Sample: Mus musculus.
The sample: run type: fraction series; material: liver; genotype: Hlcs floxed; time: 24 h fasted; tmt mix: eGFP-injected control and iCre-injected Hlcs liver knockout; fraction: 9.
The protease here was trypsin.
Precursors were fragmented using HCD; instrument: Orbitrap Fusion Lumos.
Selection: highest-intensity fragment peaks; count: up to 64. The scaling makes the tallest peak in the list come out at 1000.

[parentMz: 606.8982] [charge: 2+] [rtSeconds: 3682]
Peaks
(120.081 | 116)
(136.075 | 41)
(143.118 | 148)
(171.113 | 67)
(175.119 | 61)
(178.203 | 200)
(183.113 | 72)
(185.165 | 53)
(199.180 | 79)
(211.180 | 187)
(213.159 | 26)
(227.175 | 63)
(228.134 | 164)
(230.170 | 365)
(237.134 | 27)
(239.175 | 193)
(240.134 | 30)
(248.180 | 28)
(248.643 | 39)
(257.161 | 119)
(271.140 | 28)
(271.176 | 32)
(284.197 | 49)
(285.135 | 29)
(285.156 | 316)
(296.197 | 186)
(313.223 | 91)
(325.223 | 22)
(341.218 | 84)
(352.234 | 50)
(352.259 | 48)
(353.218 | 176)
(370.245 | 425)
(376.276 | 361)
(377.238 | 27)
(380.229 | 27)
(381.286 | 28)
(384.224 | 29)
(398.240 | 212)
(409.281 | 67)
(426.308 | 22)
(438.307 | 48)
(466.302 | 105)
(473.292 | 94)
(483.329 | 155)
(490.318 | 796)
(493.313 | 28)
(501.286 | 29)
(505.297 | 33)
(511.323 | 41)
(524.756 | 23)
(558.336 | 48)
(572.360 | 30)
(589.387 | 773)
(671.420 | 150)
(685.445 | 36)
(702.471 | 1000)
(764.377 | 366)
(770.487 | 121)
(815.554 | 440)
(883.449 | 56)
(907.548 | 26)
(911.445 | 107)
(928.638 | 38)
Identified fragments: 376.276 -> y1 +K[TMT6plex] | 490.318 -> y2 +N | 589.387 -> y3 +V | 702.471 -> y4 +L | 815.554 -> y5 +I | 928.638 -> y6 +L | 171.113 -> b2 +GL | 228.134 -> b3 +G | 285.156 -> b4 +G | 398.240 -> b5 +L | 511.323 -> b6 +I | 473.292 -> y2-NH3 | 572.360 -> y3-NH3 | 685.445 -> y4-NH3 | 380.229 -> b5-H2O | 493.313 -> b6-H2O | 143.118 -> a2 | 257.161 -> a4 | 370.245 -> a5 | 483.329 -> a6 | 185.165 -> int. LV-CO | 199.180 -> int. LI-CO | 213.159 -> int. LV | 227.175 -> int. LI | 284.197 -> int. GLI | 341.218 -> int. LGGL | 230.170 -> tag ion
Assignment: GLGGLILVNK[TMT6plex]
Match probability: 0.99
Modified residues: a TMT 6/10/11-plex tag on K10 | Molecular formula: C53[13C]4H102N13[15N]O14 | Theoretical neutral mass: 1211.7804 Da | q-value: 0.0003 | Protein's organism: Mus musculus | Measured neutral mass: 1211.782 Da | Residues whose order the peaks leave open: G1-L2